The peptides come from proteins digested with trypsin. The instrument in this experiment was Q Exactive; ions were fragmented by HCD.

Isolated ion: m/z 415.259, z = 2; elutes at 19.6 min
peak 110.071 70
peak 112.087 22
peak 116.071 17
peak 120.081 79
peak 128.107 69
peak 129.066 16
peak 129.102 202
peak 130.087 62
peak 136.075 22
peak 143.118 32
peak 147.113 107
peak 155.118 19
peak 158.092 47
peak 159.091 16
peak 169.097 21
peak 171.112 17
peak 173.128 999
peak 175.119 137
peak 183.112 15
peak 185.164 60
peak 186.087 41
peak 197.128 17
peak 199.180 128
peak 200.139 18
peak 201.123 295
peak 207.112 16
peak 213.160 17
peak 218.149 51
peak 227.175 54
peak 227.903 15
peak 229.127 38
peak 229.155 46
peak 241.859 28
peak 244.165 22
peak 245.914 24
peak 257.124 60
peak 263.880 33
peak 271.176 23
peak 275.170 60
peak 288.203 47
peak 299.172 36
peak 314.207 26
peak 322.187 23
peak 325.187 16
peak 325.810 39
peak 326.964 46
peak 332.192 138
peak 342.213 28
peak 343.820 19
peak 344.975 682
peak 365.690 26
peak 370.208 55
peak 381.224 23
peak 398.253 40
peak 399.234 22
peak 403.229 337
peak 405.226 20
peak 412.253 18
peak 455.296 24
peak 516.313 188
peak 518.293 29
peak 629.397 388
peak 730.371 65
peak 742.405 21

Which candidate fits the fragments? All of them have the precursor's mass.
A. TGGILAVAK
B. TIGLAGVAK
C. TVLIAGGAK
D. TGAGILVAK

C

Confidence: 0.90
Marked peaks: 129.066 int. AG; 129.102 y1-H2O; 130.087 y1-NH3; 147.113 y1; 173.128 a2; 183.112 b2-H2O; 185.164 int. VL-CO; 186.087 int. AGG; 199.180 int. LI-CO; 200.139 y2-H2O; 201.123 b2; 213.160 int. VL; 218.149 y2; 227.175 int. LI; 257.124 int. AGGA; 275.170 y3; 299.172 int. IAGG; 314.207 b3; 332.192 y4; 403.229 y5; 516.313 y6; 629.397 y7